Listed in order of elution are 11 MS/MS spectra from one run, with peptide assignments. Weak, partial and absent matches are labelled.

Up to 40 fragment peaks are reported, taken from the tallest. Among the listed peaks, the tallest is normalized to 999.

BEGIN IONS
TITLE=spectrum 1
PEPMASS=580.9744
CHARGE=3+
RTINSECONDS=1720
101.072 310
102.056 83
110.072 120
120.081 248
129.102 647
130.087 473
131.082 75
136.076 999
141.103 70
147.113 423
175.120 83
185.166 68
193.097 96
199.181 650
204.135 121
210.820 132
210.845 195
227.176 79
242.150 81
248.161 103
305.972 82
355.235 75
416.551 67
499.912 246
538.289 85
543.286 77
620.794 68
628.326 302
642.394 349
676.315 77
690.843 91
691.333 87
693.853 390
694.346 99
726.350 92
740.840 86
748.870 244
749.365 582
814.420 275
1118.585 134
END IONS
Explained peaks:
ion	m/z
imm. Q	101.072
imm. E	102.056
imm. H	110.072
y1-H2O	129.102
y1-NH3	130.087
y1	147.113
a2	199.181
b2	227.176
internal LQ	242.150
y2	248.161
b3	355.235
y10²⁺	628.326
b11²⁺	690.843
y11²⁺	693.853
y12-H2O²⁺	748.870
y12-NH3²⁺	749.365
y13²⁺	814.420
y9	1118.585
Peptide: ILQMHANTREE[+57.0215]ITK
Confidence: outside chance, 35%
Next best: ILQMHANTRE[+57.0215]EITK [outside chance, 35%]; another sequence or form [outside chance, 30%]

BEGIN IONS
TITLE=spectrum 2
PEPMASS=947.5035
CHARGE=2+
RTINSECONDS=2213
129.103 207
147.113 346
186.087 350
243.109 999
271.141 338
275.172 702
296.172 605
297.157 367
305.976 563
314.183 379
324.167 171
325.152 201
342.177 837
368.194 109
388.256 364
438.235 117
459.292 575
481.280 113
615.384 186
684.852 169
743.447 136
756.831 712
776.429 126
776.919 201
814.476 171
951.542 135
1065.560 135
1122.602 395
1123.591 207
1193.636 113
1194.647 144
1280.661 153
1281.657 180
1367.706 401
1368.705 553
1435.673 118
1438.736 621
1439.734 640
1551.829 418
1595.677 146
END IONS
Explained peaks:
ion	m/z
y1-H2O	129.103
y1	147.113
b2	186.087
b3	243.109
internal NGV	271.141
y3	275.172
a4	314.183
b4-H2O	324.167
b4-NH3	325.152
b4	342.177
y4	388.256
b5-NH3	438.235
y5	459.292
y7	615.384
y8	743.447
y9	814.476
y10	951.542
y12	1122.602
y13	1193.636
y13 iso1	1194.647
y14	1280.661
y14 iso1	1281.657
y15	1367.706
y15 iso1	1368.705
y16	1438.736
y16 iso1	1439.734
y17	1551.829
Peptide: ANGVIASSAGNHAQGVALGAK via the M+1 peak
Confidence: secure, 98%
Next best: -
Mods: none | Molecular formula: C79H133N27O27 | Calculated monoisotopic mass: 1891.9864 Da | Cleavages seen: 16 of 20 | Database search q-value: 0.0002 | Protein match: L-threonine dehydratase catabolic TdcB (tdcB, Q182J9)

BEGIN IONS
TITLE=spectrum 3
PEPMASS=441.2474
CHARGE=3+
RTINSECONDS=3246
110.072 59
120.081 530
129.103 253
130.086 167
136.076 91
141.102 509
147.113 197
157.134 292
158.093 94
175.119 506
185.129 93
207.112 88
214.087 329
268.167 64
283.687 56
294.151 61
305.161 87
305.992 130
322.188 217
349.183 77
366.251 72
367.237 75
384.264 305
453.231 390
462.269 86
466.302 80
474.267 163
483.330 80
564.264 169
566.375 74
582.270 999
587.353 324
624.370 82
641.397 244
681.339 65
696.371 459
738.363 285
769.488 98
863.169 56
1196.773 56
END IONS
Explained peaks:
ion	m/z
imm. F	120.081
y1-NH3	158.093
y1	175.119
b2-NH3	268.167
b5-H2O²⁺	283.687
y2-NH3	305.161
y2	322.188
b3-H2O	366.251
b3-NH3	367.237
b3	384.264
y3	453.231
b4-NH3	466.302
b4	483.330
y4-H2O	564.264
y4	582.270
b6-NH3	624.370
b6	641.397
y5	681.339
y6	738.363
Peptide: [+57.0215]-KVVVTGVEMFR
Confidence: uncertain, 60%
Next best: K[+57.0215]VVVTGVEMFR [outside chance, 5%]; another sequence or form [outside chance, 35%]

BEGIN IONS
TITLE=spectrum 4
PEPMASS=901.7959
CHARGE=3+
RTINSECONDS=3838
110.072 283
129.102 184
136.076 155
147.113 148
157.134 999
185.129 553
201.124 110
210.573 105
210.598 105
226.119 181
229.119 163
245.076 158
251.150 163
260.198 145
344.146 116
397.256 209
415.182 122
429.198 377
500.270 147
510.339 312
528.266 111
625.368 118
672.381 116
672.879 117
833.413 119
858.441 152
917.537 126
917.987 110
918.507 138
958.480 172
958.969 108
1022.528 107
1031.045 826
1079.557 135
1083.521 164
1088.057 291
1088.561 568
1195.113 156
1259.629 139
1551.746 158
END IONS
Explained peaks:
ion	m/z
imm. H	110.072
y1-H2O	129.102
imm. Y	136.076
y1	147.113
a2	157.134
b2	185.129
internal TV	201.124
internal VE	229.119
internal ED	245.076
internal LH	251.150
y2	260.198
internal EDV	344.146
y3	397.256
b4	429.198
a5	500.270
y4	510.339
b5	528.266
y5	625.368
y15²⁺	917.987
y17-NH3²⁺	1022.528
y17²⁺	1031.045
y18-NH3²⁺	1079.557
y18²⁺	1088.057
y18²⁺ iso1	1088.561
y20²⁺	1195.113
y21²⁺	1259.629
Peptide: AIEDVNPETVELHRPYVDDIHLK via the M+1 peak
Confidence: secure, 99%
Next best: -
Mods: none | Molecular formula: C120H188N32O39 | Calculated monoisotopic mass: 2701.3711 Da | Cleavages seen: 11 of 22 | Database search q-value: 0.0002 | Protein match: Isoleucine--tRNA ligase (ileS, Q182V2)

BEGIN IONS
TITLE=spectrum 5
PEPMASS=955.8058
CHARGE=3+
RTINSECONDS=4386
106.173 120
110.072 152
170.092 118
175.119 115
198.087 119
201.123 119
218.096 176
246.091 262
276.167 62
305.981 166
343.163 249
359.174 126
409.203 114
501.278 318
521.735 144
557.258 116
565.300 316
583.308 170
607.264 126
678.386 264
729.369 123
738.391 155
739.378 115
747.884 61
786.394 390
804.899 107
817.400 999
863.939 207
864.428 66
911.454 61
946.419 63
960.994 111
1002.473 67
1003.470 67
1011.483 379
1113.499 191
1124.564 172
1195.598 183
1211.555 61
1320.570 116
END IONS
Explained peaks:
ion	m/z
imm. H	110.072
y1	175.119
a2	201.123
internal MN-CO	218.096
internal MN	246.091
b3	343.163
y8²⁺	409.203
y6	607.264
y17²⁺	804.899
y8	817.400
y19²⁺	911.454
y20²⁺	960.994
y10	1011.483
y11	1124.564
y12	1195.598
Peptide: DLNIDMNKVNVN[+0.9840]GGAIAIGHPIGC[+57.0215]SGAR via the M+1 peak
Confidence: probable, 90%
Next best: -
Mods: deamidation on N12 and carbamidomethylation on C24 | Molecular formula: C119H198N38O40S2 | Calculated monoisotopic mass: 2863.4069 Da | Cleavages seen: 10 of 27 | Protein match: Acetyl-CoA acetyltransferase (thlA, Q18AR0)

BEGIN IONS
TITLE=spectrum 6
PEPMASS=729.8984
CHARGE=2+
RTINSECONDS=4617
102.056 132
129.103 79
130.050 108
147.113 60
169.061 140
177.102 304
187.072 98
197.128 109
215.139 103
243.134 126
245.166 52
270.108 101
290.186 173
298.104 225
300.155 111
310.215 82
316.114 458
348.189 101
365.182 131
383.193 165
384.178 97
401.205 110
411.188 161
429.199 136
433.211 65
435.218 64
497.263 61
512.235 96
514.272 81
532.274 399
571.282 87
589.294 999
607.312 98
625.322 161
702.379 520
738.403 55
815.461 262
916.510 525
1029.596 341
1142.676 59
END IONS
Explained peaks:
ion	m/z
a1	102.056
y1-H2O	129.103
y1	147.113
b2-H2O	169.061
b2	187.072
internal LT-H2O	197.128
internal LT	215.139
internal EI	243.134
b3-H2O	298.104
internal GEI	300.155
b3	316.114
y4	348.189
a4	401.205
b4-H2O	411.188
b4	429.199
y5	435.218
y6	532.274
y7-H2O	571.282
y7	589.294
b6-H2O	625.322
y8	702.379
b7-H2O	738.403
y9	815.461
y10	916.510
y11	1029.596
y12	1142.676
Peptide: EGEILTLLGPSGSGK via the M+1 peak
Confidence: secure, 99%
Next best: -
Mods: none | Molecular formula: C63H108N16O23 | Calculated monoisotopic mass: 1456.7773 Da | Cleavages seen: 11 of 14 | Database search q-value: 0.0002

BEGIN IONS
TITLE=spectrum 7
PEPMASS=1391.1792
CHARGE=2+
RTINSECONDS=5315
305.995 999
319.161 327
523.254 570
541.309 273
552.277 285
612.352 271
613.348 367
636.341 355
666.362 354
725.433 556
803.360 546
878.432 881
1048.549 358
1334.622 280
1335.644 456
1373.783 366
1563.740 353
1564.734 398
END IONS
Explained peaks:
ion	m/z
y3	319.161
y5	523.254
y6	636.341
b8	803.360
y8	878.432
y10	1048.549
y17	1563.740
y17 iso1	1564.734
Peptide: AMAELTDATTVIGGGDSAAAVNQLGFGDK via the M+1 peak
Confidence: probable, 90%
Next best: -
Mods: none | Molecular formula: C117H190N32O44S | Calculated monoisotopic mass: 2779.3334 Da | Cleavages seen: 7 of 28 | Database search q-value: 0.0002 | Protein match: Phosphoglycerate kinase (pgk, Q181T8)

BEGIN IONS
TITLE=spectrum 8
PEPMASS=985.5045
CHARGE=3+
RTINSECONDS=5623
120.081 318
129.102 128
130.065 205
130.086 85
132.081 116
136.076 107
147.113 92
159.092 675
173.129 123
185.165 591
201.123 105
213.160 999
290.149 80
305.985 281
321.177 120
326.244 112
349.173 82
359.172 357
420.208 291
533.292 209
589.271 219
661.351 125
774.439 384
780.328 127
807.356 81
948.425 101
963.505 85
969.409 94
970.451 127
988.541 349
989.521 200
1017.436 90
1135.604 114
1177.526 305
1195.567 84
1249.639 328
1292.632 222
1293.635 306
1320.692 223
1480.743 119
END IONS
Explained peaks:
ion	m/z
imm. F	120.081
y1-H2O	129.102
y1-NH3	130.086
y1	147.113
a2	185.165
b2	213.160
b3	326.244
y3	349.173
y4	420.208
y5	533.292
y6	661.351
y7	774.439
y9	988.541
y10	1135.604
y11	1249.639
y12	1320.692
Peptide: VIIPDSAHGTNPASAAMANFDVIQIASDK via the M+1 peak
Confidence: probable, 85%
Next best: another sequence or form [outside chance, 15%]
Mods: none | Molecular formula: C128H205N35O43S | Calculated monoisotopic mass: 2952.4651 Da | Cleavages seen: 12 of 28 | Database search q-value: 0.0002 | Protein match: Probable glycine dehydrogenase (decarboxylating) subunit 2 (gcvPB, Q186L4)

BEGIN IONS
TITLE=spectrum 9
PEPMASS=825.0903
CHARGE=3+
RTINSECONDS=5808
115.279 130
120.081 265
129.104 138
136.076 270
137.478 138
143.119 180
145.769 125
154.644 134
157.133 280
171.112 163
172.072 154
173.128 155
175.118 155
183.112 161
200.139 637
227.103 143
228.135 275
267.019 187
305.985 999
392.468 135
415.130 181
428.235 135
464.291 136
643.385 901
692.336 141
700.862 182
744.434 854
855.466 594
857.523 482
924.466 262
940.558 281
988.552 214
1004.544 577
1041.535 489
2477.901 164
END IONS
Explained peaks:
ion	m/z
a2	171.112
internal GGG	172.072
y1	175.118
y7	643.385
y14-NH3²⁺	700.862
y8	744.434
y9	857.523
b9	924.466
y10-CH4SO	940.558
y10	1004.544
Peptide: TPPELASDIMENGIM[+15.9949]LTGGGALLR via the M+1 peak
Confidence: uncertain, 60%
Next best: TPPELASDIM[+15.9949]ENGIMLTGGGALLR via the M+1 peak [outside chance, 25%]; another sequence or form [outside chance, 15%]
Protein match: Cell shape-determining protein MreB (mreB2, Q18B05)

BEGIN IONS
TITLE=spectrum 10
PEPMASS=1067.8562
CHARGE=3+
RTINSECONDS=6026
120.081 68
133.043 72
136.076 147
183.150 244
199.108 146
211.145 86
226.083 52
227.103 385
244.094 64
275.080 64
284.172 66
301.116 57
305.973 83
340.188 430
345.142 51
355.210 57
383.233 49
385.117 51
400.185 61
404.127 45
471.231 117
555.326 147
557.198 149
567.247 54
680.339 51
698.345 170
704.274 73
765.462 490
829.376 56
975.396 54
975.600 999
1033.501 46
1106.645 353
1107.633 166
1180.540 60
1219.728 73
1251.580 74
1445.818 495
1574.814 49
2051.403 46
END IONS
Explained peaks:
ion	m/z
imm. F	120.081
imm. C(cam)	133.043
internal PL-CO	183.150
internal TP	199.108
internal PL	211.145
internal PE	227.103
internal DQ	244.094
internal C[+57.0215]N	275.080
y2	284.172
internal GDQ	301.116
internal PEL	340.188
internal NET	345.142
y3	355.210
y7²⁺	383.233
b5	400.185
y5	555.326
b7-H2O	567.247
b8-H2O	680.339
b8	698.345
y7	765.462
b9	829.376
y9	975.600
y10	1106.645
b12	1180.540
y11	1219.728
b13	1251.580
y13	1445.818
Peptide: VGAGDQGIMFGFAC[+57.0215]NETPELMPLPISLAHK via the M+1 peak
Confidence: favoured, 80%
Next best: VGAGDQGIMFGFAC[+57.0215]N[+0.9840]ETPELMPLPISLAHK [outside chance, 5%]
Protein match: S-adenosylmethionine synthase (metK, Q18CL7)

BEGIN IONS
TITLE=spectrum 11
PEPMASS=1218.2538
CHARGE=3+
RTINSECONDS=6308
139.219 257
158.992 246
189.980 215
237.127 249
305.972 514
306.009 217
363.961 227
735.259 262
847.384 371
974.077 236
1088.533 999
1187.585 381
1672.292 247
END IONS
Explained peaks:
ion	m/z
y7	847.384
y10	1088.533
y11	1187.585
Peptide: SGAVFSMPGMMDTILNLGLNDNSVVGLAEATQNER via the M+1 peak
Confidence: uncertain, 55%
Next best: another sequence or form [uncertain, 45%]

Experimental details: Species of origin: Clostridioides difficile 630. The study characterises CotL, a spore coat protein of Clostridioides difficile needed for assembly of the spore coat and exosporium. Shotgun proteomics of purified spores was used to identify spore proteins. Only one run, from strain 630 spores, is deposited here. Sample details: strain: 630; material: spores; extract: total spore proteins, urea 8 M. Digestion: trypsin. Acquisition details: instrument Q Exactive HF, fragmentation HCD.